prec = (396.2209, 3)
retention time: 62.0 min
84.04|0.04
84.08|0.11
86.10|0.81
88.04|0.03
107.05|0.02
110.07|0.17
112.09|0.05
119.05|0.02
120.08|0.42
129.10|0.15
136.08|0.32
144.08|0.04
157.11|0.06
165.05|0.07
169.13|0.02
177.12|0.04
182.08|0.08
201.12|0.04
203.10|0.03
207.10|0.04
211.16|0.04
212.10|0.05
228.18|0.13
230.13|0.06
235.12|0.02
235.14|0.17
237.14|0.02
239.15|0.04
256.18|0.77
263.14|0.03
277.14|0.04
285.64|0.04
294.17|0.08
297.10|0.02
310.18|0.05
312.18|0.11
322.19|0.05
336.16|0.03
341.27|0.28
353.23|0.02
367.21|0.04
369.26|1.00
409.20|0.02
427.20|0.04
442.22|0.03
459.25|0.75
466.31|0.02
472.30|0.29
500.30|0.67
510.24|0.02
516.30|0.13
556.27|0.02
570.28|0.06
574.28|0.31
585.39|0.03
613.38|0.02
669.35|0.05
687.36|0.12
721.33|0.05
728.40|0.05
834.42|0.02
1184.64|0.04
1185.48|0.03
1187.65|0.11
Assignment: RVPFLDHRF (confident, 99%)
Precursor mass error: +0.1 ppm
Share of listed intensity explained: 59%
Bonds covered: 6 of 8
Source protein: Asparagine synthetase [glutamine-hydrolyzing] (ASNS, P08243)
Protein positions: 417-425
Residues the ladder does not order: R1-V2, R8-F9
Peaks accounted for: 86.10 (immonium L/I), 88.04 (immonium D), 110.07 (immonium H), 112.09 (immonium R-NH3), 120.08 (immonium F), 177.12 (b(3) 2+), 228.18 (a(2)), 230.13 (y(3) 2+), 239.15 (b(2)-NH3), 256.18 (b(2)), 294.17 (internal HR), 322.19 (y(2)), 353.23 (b(3)), 409.20 (internal DHR), 442.22 (y(3)-NH3), 459.25 (y(3)), 472.30 (a(4)), 500.30 (b(4)), 556.27 (y(4)-H2O), 574.28 (y(4)), 585.39 (a(5)), 613.38 (b(5)), 669.35 (y(5)-H2O), 687.36 (y(5)), 728.40 (b(6)), 834.42 (y(6))

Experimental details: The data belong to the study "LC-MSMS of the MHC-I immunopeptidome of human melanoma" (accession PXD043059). The origin of the sample is Homo sapiens. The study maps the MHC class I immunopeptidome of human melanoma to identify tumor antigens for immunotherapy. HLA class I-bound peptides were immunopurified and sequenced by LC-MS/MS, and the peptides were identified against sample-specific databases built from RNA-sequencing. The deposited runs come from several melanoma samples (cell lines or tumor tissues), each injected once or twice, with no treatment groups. Sample conditions: extract: MHC class I immunoprecipitated peptides. The samples were not digested with a protease. Instrument of acquisition: orbitrap.